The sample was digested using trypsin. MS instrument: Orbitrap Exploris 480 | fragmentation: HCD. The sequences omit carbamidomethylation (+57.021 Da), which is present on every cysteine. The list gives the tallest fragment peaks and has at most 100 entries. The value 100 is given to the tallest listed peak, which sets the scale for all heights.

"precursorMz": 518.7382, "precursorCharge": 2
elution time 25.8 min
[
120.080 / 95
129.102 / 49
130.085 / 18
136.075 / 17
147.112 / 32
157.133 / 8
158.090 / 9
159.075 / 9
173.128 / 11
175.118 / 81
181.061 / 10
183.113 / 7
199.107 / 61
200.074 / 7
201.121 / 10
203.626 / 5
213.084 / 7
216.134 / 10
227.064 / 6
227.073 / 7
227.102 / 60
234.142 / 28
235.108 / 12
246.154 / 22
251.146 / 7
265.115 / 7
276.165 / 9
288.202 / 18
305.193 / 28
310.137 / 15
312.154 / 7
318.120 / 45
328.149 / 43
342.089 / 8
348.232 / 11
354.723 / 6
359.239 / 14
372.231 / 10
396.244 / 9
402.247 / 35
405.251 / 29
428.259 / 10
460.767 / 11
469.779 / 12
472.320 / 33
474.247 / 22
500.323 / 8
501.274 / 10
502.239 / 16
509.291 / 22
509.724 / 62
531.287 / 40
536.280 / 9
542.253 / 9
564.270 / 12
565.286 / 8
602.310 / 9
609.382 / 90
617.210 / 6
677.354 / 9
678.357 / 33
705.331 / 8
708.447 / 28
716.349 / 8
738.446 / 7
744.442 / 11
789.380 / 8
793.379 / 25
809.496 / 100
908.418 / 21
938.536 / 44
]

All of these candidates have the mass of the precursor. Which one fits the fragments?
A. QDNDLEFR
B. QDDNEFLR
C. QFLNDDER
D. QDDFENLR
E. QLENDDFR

D, i.e. QDDFENLR.

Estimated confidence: 0.99
Annotation: 175.118 y1 +R, 288.202 y2 +L, 402.247 y3 +N, 531.287 y4 +E, 678.357 y5 +F, 793.379 y6 +D, 908.418 y7 +D, 158.090 y1-NH3, 227.064 b2-NH3, 342.089 b3-NH3, 617.210 b5-H2O, 120.080 Imm-F